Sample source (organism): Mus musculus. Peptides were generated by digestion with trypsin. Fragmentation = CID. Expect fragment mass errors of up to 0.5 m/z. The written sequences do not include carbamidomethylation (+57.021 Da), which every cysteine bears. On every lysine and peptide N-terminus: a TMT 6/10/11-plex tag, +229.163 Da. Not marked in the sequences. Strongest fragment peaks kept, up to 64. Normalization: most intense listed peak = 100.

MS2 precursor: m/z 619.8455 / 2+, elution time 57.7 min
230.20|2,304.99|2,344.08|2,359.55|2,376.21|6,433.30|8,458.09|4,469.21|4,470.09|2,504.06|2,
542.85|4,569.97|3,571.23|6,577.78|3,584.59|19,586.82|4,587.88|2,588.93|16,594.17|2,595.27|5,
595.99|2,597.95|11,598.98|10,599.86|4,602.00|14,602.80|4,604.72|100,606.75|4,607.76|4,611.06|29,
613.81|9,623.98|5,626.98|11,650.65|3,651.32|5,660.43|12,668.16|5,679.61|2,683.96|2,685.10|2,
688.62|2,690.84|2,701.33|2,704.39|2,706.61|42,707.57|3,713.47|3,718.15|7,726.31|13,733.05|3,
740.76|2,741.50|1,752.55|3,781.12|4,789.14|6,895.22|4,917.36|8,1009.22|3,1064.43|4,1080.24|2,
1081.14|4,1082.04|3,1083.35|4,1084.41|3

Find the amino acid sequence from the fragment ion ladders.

Precursor m/z 619.8455, charge 2+, neutral mass 1237.676 Da.

The y ladder begins at 19.018 (water plus a proton) and is read from the C-terminus:
y 668.16: +649.14 = a stretch of undetermined residues
y 781.12: +112.96 = L/I
y 895.22: +114.10 = N
From the last y ion up to MH+: 343.46 = N with the terminal +229.16

With a proton (1.007) as the starting point, the b ladder from the N-terminus reads:
b1 344.08: +343.07 = N with the terminal +229.16
b2 458.09: +114.01 = N
b3 571.23: +113.14 = L/I
b4 718.15: +146.92 = F
b5 789.14: +70.99 = A
b6 917.36: +128.22 = Q
b7 1064.43: +147.07 = F
Delta (MH+ - H2O - last b): 156.24 = R

Matched peptide: NNIFAQFR. Calculated mass: 1237.677 Da. The mass differences alone cannot distinguish L from I.

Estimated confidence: very high, 99%
Fragment annotation: 304.99 is y2-17, 344.08 is b1, 458.09 is b2, 571.23 is b3, 668.16 is y5, 718.15 is b4, 781.12 is y6, 789.14 is b5, 895.22 is y7, 917.36 is b6, 1064.43 is b7